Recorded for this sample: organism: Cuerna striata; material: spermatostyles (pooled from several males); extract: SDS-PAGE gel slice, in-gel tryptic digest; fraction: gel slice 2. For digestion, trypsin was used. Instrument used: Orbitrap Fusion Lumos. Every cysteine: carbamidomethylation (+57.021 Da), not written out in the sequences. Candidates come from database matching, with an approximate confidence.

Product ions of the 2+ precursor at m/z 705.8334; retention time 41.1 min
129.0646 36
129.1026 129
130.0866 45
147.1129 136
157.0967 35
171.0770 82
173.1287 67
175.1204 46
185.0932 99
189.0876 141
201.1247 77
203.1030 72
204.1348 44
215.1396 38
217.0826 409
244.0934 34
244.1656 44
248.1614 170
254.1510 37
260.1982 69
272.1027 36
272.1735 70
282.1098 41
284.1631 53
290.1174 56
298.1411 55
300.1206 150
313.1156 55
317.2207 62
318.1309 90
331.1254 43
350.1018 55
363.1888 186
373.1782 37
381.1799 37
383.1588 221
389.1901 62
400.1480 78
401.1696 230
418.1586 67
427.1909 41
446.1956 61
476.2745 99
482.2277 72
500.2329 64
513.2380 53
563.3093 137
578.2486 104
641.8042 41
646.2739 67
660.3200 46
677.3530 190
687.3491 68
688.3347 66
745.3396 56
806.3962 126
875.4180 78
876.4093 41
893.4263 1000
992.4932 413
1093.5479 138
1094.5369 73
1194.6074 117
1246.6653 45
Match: TDTTVSENSIDTK - confident
Modifications: none
Chemical formula: C56H95N15O27
Precursor error: +0.0 ppm
Backbone bonds with an ion: 11 of 12
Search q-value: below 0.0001
Protein match: Uncharacterized protein (g.43786, A0A1B6FBW4)
Protein positions: 248-260
Precursor neutral mass: 1409.652 Da
Stretches of unproven order: T1-D2
Interpreted peaks:
y1-H2O	129.10
y1-NH3	130.09
y1	147.11
internal-TV-CO	173.13
internal-TT-H2O	185.09
a2	189.09
internal-TV	201.12
internal-TT	203.10
b2	217.08
internal-EN	244.09
y2	248.16
b3-H2O	300.12
internal-SEN-H2O	313.12
b3	318.13
internal-SEN	331.13
y3	363.19
b4-H2O	401.17
internal-SENS	418.16
y4	476.27
b5-H2O	500.23
y5	563.31
y6-NH3	660.32
y6	677.35
y7	806.40
y8-H2O	875.42
y8-NH3	876.41
y8	893.43
y9	992.49
y10	1093.55
y11	1194.61